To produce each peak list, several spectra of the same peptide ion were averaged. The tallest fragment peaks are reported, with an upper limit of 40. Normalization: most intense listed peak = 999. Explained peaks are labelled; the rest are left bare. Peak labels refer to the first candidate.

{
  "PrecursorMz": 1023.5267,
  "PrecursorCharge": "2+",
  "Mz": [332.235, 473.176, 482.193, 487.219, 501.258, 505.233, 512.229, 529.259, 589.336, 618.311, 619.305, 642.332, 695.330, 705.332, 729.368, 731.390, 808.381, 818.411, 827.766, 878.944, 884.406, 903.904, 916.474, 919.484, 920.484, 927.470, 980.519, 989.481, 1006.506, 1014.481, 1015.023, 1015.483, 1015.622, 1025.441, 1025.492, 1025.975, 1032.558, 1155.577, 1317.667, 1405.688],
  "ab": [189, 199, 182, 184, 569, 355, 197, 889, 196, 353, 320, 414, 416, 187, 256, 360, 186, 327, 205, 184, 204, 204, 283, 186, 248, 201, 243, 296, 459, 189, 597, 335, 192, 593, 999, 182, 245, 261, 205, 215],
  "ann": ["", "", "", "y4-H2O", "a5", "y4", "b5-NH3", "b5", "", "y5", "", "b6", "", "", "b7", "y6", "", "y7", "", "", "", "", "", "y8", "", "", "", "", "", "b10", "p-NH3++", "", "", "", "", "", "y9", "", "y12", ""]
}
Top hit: AESQILSGNNLTSLLSNER (99%)
Modifications: none
Molecular formula: C84H144N26O33
Monoisotopic mass: 2045.0389 Da
Matched intensity: 43%
Residues whose order the peaks leave open: A1-I5, G8-N10, S16-R19

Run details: Sample species: Zea mays. Fragmented using CID.